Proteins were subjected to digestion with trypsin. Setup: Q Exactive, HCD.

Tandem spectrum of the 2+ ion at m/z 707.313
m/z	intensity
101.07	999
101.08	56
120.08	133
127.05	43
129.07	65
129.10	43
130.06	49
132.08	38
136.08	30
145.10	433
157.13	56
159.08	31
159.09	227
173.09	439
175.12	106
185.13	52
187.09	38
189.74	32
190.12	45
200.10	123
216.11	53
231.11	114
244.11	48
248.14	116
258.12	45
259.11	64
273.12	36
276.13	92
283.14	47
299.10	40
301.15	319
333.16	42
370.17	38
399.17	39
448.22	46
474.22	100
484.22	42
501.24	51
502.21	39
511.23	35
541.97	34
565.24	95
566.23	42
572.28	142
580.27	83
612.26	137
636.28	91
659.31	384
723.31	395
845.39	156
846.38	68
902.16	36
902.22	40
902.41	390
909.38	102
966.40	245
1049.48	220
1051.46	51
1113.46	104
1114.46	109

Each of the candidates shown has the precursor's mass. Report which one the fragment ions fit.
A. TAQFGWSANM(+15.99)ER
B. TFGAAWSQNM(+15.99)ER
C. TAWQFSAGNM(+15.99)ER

TAQFGWSANM(+15.99)ER, labeled A. The matched b and y ions number 10 for A, 4 for B and 3 for C.

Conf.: 0.99
Peaks accounted for:
- 101.07: imm(Q)
- 120.08: imm(F)
- 145.10: a(2)
- 159.09: imm(W)
- 173.09: b(2)
- 175.12: y(1)
- 273.12: SAN internal
- 283.14: b(3)-H2O
- 301.15: b(3)
- 333.16: QFG internal
- 448.22: b(4)
- 501.24: y(4)-CH4SO
- 565.24: y(4)
- 572.28: y(5)-CH4SO
- 612.26: y(10)-H2O 2+
- 636.28: y(5)
- 659.31: y(6)-CH4SO
- 723.31: y(6)
- 845.39: y(7)-CH4SO
- 902.41: y(8)-CH4SO
- 909.38: y(7)
- 966.40: y(8)
- 1049.48: y(9)-CH4SO
- 1113.46: y(9)
- 1114.46: y(9) iso1